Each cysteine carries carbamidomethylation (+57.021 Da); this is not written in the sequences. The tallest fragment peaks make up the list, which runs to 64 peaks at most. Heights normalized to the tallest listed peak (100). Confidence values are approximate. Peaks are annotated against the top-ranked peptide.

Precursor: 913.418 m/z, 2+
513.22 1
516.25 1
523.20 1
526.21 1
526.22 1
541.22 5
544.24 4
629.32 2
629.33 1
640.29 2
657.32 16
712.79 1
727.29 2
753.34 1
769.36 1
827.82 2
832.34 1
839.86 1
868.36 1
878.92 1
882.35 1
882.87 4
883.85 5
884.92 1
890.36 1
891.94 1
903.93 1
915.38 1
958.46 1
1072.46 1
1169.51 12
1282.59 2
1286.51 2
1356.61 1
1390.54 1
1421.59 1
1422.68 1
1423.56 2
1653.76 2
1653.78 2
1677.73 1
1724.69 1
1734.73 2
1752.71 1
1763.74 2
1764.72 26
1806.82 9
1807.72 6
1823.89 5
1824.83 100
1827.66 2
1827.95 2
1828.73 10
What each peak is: b6 (657.32), y10 (1169.51), b5 (544.24), y11 (1282.59), b6-17 (640.29), y14 (1653.78), a6 (629.32), y6 (753.34), y9 (1072.46), b9 (958.46), b5-18 (526.22)
Top hit: GDKNELPGFDEENYAK, fairly high
PTMs: none; Molecular formula: C79H116N20O30; Calculated monoisotopic mass: 1824.8166 Da; Bond coverage: 6 of 15; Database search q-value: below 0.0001; Residues the ladder does not order: G1-D2, K3-E5, G8-F9, E11-K16

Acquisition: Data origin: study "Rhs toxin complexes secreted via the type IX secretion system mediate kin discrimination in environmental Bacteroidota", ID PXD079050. Taxonomy: Chryseobacterium nematophagum. Experimental condition: material: culture supernatant (secreted proteins); time: overnight culture; extract: TCA precipitation. Proteolytic enzyme: trypsin. Instrument used: timsTOF HT.